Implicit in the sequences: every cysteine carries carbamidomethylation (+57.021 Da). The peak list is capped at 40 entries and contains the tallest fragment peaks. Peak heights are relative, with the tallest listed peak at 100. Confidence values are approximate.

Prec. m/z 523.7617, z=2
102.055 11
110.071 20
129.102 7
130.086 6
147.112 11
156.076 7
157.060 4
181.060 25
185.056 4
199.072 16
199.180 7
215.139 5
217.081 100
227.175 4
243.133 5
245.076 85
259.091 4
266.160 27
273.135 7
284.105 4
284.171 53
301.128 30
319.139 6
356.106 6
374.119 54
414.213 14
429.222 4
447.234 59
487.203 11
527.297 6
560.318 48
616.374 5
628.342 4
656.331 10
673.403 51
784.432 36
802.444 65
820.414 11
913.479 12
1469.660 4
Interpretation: DEELIYHK
Confidence: secure
Alternatives: -
Elemental formula: C47H71N11O16
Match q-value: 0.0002
Measured neutral mass: 1045.509 Da
Order taken from the database: D1-E2
What each peak is: imm(E) 102.055 | imm(H) 110.071 | y1-H2O 129.102 | y1-NH3 130.086 | y1 147.112 | internal LI-CO 199.180 | internal EL-CO 215.139 | a2 217.081 | internal LI 227.175 | internal EL 243.133 | b2 245.076 | internal EE 259.091 | y2-H2O 266.160 | internal YH-CO 273.135 | y2 284.171 | internal YH 301.128 | b3-H2O 356.106 | b3 374.119 | internal IYH 414.213 | y3-H2O 429.222 | y3 447.234 | b4 487.203 | internal LIYH 527.297 | y4 560.318 | y5 673.403 | y6-H2O 784.432 | y6 802.444 | y7-H2O 913.479

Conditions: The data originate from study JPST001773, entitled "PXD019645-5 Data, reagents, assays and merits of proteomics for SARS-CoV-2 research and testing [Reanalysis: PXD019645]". The peptides come from proteins digested with trypsin. The peptides were measured on Orbitrap Fusion Lumos.